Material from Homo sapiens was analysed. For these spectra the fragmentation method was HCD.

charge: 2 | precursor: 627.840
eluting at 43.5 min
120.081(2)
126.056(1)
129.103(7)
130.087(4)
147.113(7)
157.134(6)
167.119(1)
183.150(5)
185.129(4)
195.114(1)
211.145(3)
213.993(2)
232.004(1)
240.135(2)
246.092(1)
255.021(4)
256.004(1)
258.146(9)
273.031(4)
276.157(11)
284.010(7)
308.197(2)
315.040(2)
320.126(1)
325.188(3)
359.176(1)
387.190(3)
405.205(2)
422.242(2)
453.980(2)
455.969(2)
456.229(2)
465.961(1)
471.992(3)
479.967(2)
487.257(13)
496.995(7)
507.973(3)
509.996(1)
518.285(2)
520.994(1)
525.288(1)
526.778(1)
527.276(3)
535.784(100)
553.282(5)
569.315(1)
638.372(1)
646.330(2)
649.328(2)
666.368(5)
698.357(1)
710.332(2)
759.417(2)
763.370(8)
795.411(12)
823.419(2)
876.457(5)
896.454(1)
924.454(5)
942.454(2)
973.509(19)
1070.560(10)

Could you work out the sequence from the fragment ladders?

Neutral mass 1253.665 Da (precursor m/z 627.840, 2+).

y ladder as read from the C-terminus, with water plus a proton (19.018) as the base:
y1 147.113: +128.095 = K
y2 276.157: +129.044 = E
y3 405.205: +129.048 = E
y4 518.285: +113.080 = L/I
y5 649.328: +131.043 = M
y6 763.370: +114.042 = N
y7 876.457: +113.087 = L/I
y8 973.509: +97.052 = P
y9 1070.560: +97.051 = P
Intact peptide (MH+) less the final y ion: 184.11 = possibly A + L/I (order not shown)

Reading, N- to C-terminus: [184.11 Da]PPLNMLEEK (unresolved stretches are given as masses). Any L could be I.

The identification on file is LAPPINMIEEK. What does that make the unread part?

Gap 184.11 -> LA (184.121)
Its calculated mass is 1253.669 Da, and the precursor gives 1253.665.

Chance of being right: 0.90
Matched peaks: [(147.113, "y1"), (276.157, "y2"), (405.205, "y3"), (518.285, "y4"), (649.328, "y5"), (763.370, "y6"), (876.457, "y7"), (973.509, "y8"), (487.257, "y8^2"), (1070.560, "y9"), (535.784, "y9^2"), (185.129, "b2"), (129.103, "y1-18"), (130.087, "y1-17"), (258.146, "y2-18"), (387.190, "y3-18"), (526.778, "y9-18^2"), (527.276, "y9-17^2"), (167.119, "b2-18"), (157.134, "a2"), (183.150, "int(PI-28)"), (195.114, "int(PP)"), (211.145, "int(PI)"), (246.092, "int(NM)"), (308.197, "int(PPI)"), (325.188, "int(PIN)"), (359.176, "int(INM)"), (422.242, "int(PPIN)"), (456.229, "int(PINM)"), (553.282, "int(PPINM)"), (569.315, "int(PINMI)"), (666.368, "int(PPINMI)"), (698.357, "int(PINMIE)")]